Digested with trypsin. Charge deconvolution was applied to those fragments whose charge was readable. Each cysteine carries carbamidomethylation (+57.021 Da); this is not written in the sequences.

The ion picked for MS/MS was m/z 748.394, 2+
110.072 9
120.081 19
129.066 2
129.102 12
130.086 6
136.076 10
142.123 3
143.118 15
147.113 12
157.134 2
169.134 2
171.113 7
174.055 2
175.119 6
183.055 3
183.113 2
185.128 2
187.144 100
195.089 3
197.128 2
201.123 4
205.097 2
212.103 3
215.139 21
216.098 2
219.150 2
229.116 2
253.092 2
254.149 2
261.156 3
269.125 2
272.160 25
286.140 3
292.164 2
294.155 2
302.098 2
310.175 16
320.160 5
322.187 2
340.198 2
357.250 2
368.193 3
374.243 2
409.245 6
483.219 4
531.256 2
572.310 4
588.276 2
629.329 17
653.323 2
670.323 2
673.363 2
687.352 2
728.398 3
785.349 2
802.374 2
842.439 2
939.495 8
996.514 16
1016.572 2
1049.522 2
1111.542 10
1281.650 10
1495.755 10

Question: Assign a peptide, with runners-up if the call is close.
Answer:
#1 TIGLDGPNVGYVYK [99%]

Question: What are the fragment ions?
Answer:
| m/z | ion |
|---|---|
| 129.102 | y1-H2O+ |
| 130.086 | y1-NH3+ |
| 136.076 | imm Y |
| 143.118 | int(IG-CO) |
| 147.113 | y1+ |
| 171.113 | int(IG) |
| 187.144 | a2+ |
| 197.128 | b2-H2O+ |
| 201.123 | int(LD-CO) |
| 212.103 | int(PN) |
| 215.139 | b2+ |
| 229.116 | int(LD) |
| 254.149 | b3-H2O+ |
| 269.125 | int(GPN) |
| 272.160 | b3+ |
| 286.140 | int(GLD) |
| 292.164 | y2-H2O+ |
| 310.175 | y2+ |
| 320.160 | int(VGY) |
| 368.193 | int(GPNV) |
| 409.245 | y3+ |
| 531.256 | int(PNVGY) |
| 572.310 | y4+ |
| 629.329 | y5+ |
| 728.398 | y6+ |
| 842.439 | y7+ |
| 939.495 | y8+ |
| 996.514 | y9+ |
| 1111.542 | y10+ |
| 1281.650 | y12+ |